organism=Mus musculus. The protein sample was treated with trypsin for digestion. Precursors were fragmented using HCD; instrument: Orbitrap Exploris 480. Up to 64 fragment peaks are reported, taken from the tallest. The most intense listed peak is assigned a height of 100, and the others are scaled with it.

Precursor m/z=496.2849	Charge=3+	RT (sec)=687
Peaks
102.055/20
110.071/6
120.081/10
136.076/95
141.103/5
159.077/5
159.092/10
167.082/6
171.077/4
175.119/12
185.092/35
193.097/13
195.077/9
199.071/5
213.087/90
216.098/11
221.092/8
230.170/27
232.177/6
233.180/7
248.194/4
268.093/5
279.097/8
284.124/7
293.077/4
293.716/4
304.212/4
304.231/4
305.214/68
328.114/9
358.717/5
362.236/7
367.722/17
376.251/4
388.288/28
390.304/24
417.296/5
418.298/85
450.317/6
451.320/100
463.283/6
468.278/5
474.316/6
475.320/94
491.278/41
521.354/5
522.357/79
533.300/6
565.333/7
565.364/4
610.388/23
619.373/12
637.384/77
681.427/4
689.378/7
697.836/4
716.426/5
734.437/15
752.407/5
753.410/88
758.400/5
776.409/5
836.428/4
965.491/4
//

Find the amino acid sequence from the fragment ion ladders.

Precursor record: m/z 496.2849 | charge 3+ | neutral mass 1485.833 Da.

y series read C-terminus first; origin at water plus a proton (19.018):
y1 451.320: +432.302 = K(+304.21)
y2 522.357: +71.037 = A
y3 637.384: +115.027 = D
y4 734.437: +97.053 = P
The last y ion falls 752.40 short of MH+, which corresponds to a gap, left open

b series, reading in from the N-terminus, initial value a proton (1.007):
b1 418.298: +417.291 = L/I with the terminal +304.21
b2 475.320: +57.022 = G
b4 753.410: +278.090 = maybe D + Y, or F + M, or M + M(+15.99); order not shown
b6 965.491: +212.081 = maybe D + P; order not shown
Last b ion to whole peptide (MH+, less water): 503.34 = maybe A + K(+304.21); order not shown

These steps get as far as (+304.21)-LG[278.090]PDAK(+304.21), leaving the gaps open. I and L are not distinguished.

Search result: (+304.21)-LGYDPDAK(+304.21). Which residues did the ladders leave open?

278.090: YD, 278.090 by calculation
The peptide's calculated mass is 1485.832 Da.

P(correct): 99%
Explained peaks: Imm-Y (136.076), internal DP-CO (185.092), internal GY-CO (193.097), internal DP (213.087), internal GY (221.092), internal YD (279.097), internal PDA (284.124), cleaved tag (305.214), internal DPD (328.114), y4-H2O++ (358.717), y4++ (367.722), a1 (390.304), b1 (418.298), y1 (451.320), b2 (475.320), y2 (522.357), a3 (610.388), y3-H2O (619.373), y3 (637.384), y4-H2O (716.426), y4 (734.437), b4 (753.410), b6 (965.491)